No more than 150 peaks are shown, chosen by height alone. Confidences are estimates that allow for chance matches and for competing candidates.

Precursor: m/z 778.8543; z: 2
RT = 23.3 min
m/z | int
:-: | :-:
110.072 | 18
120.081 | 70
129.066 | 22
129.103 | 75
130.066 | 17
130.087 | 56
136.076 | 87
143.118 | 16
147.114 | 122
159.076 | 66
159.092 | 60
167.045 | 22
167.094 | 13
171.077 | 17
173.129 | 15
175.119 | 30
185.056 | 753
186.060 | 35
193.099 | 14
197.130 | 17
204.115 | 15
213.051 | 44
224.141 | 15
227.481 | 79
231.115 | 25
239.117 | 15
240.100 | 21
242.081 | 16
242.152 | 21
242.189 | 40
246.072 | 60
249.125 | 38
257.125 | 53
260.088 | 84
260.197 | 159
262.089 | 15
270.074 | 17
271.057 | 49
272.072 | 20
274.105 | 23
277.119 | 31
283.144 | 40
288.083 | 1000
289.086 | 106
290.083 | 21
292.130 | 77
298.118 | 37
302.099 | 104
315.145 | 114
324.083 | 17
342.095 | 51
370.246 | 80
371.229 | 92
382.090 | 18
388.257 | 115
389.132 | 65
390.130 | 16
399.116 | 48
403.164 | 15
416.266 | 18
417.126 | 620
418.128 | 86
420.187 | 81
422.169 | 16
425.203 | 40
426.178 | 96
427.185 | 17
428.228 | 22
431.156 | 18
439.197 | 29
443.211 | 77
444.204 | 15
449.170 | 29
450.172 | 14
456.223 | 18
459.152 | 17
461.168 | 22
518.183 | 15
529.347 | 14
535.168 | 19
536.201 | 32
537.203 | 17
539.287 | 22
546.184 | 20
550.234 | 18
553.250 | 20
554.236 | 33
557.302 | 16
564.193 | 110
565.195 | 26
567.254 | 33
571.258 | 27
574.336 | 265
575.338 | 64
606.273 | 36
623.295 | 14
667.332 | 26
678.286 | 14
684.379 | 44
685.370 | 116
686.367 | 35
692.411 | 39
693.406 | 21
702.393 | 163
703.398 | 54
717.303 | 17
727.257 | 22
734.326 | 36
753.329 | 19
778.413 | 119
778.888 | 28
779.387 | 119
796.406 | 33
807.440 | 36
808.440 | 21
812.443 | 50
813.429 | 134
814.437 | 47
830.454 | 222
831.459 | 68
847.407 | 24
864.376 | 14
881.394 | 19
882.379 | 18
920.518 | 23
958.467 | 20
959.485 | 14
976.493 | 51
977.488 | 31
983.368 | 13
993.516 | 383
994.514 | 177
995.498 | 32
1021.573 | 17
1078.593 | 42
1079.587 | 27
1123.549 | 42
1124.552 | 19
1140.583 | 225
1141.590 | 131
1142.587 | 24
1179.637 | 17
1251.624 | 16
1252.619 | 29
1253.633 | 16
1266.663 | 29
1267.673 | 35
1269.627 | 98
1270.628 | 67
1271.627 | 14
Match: [Carbamidomethyl]-DDEFYQQWQLK
How sure: 0.30
Competing matches: DD[Carbamidomethyl]EFYQQWQLK - 0.25; D[Carbamidomethyl]DEFYQQWQLK - 0.20
The site of the modification is ambiguous.
Matched peaks (best match):
m/z 120.08: imm(F)
m/z 129.10: y_1-H2O
m/z 130.09: y_1-NH3
m/z 136.08: imm(Y)
m/z 147.11: y_1
m/z 159.09: imm(W)
m/z 242.15: QL internal
m/z 242.19: y_2-H2O
m/z 249.13: EF-CO internal
m/z 257.13: QQ internal
m/z 260.09: a_2
m/z 260.20: y_2
m/z 270.07: b_2-H2O
m/z 277.12: EF internal
m/z 288.08: b_2
m/z 289.09: b_2 isotope
m/z 292.13: YQ internal
m/z 315.15: QW internal
m/z 370.25: y_3-H2O
m/z 371.23: y_3-NH3
m/z 388.26: y_3
m/z 389.13: a_3
m/z 399.12: b_3-H2O
m/z 417.13: b_3
m/z 418.13: b_3 isotope
m/z 420.19: YQQ internal
m/z 428.23: WQL internal
m/z 439.20: FYQ internal
m/z 536.20: a_4
m/z 537.20: a_4 isotope
m/z 546.18: b_4-H2O
m/z 564.19: b_4
m/z 565.20: b_4 isotope
m/z 567.25: FYQQ internal
m/z 574.34: y_4
m/z 575.34: y_4 isotope
m/z 685.37: y_5-NH3
m/z 686.37: y_5-NH3 isotope
m/z 702.39: y_5
m/z 703.40: y_5 isotope
m/z 727.26: b_5
m/z 813.43: y_6-NH3
m/z 814.44: y_6-NH3 isotope
m/z 830.45: y_6
m/z 831.46: y_6 isotope
m/z 976.49: y_7-NH3
m/z 977.49: y_7-NH3 isotope
m/z 983.37: b_7
m/z 993.52: y_7
m/z 994.51: y_7 isotope
m/z 1123.55: y_8-NH3
m/z 1124.55: y_8-NH3 isotope
m/z 1140.58: y_8
m/z 1141.59: y_8 isotope
m/z 1142.59: y_8 2nd isotope
m/z 1251.62: y_9-H2O
m/z 1269.63: y_9
m/z 1270.63: y_9 isotope
m/z 1271.63: y_9 2nd isotope

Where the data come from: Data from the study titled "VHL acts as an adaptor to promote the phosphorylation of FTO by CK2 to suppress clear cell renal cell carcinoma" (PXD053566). The origin of the sample is Homo sapiens. The digesting enzyme was trypsin. Instrument = Q Exactive HF; fragmentation = HCD.